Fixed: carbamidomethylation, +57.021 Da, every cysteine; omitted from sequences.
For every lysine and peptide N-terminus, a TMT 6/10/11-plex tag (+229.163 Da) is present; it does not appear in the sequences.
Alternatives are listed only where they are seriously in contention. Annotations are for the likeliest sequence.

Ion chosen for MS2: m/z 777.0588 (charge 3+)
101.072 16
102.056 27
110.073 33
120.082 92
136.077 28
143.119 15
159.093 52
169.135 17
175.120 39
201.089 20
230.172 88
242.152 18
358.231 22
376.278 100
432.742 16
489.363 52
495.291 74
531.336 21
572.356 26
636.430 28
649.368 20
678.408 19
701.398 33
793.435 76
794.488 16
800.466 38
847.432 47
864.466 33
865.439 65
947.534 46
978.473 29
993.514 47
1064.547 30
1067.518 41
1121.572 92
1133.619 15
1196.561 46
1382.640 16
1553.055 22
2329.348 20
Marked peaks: 101.072: Q immonium; 102.056: E immonium; 110.073: H immonium; 120.082: F immonium; 159.093: W immonium; 175.120: y1; 201.089: internal-AE; 230.172: tag ion; 242.152: internal-LQ; 358.231: b1; 495.291: b2; 572.356: y5; 649.368: b4; 701.398: y6; 800.466: y7; 847.432: b6-18; 865.439: b6; 947.534: y8; 978.473: b7-18; 1067.518: b8; 1133.619: y9; 1196.561: b9; 1382.640: b10
ID: QHPGESMAEWFVEGVLQR
Probability: 99%
Other candidates: n/a
Modified residues: only the fixed ones
Molecular formula: C101[13C]4H158N27[15N]O30S
Monoisotopic mass: 2328.1524 Da
Bonds covered: 11 of 17
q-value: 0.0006
Protein: Zinc-carboxypeptidase (H16_A1107, Q0KCM3)
Taxon: Cupriavidus necator
Neutral mass: 2328.155 Da
Order not shown by the fragments: P3-G4, E5-S6, M7-A8, G14-Q17

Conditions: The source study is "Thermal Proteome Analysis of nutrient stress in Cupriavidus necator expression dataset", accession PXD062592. Sampled organism(s): Cupriavidus necator H16. Sample details: strain: H16; material: cells. The peptides come from proteins digested with trypsin. The experiment used Q Exactive as its mass spectrometer. Where isotope peaks gave a fragment's charge, it was converted to its singly charged m/z.